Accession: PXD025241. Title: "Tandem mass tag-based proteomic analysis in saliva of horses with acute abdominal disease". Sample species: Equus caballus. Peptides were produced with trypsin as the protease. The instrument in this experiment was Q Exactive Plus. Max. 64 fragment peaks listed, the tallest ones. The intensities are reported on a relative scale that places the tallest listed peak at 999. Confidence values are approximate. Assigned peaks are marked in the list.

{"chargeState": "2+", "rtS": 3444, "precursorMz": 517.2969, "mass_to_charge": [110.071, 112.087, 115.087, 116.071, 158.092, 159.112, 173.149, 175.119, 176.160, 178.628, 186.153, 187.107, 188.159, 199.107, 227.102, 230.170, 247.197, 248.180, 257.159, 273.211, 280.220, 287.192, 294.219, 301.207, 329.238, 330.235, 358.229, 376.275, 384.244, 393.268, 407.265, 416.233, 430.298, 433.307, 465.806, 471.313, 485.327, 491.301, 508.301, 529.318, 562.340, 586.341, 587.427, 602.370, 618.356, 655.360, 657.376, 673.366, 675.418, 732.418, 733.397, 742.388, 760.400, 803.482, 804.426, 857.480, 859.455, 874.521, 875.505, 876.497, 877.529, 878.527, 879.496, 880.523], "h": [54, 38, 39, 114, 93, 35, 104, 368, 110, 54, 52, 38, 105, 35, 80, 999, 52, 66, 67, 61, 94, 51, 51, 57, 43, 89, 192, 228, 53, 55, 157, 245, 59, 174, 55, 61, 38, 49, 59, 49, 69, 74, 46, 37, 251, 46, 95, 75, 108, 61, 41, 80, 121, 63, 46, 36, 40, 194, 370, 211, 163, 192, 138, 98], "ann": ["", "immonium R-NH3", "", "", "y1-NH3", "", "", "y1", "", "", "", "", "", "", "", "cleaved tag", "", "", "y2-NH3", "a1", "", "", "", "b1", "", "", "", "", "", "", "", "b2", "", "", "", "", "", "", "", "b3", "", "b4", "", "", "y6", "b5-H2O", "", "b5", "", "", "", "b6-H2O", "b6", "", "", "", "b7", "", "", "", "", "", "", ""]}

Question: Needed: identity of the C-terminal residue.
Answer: It is arginine (R).

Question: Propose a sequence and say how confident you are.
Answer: {"(tmt)-ADLGSSVR": "99%"}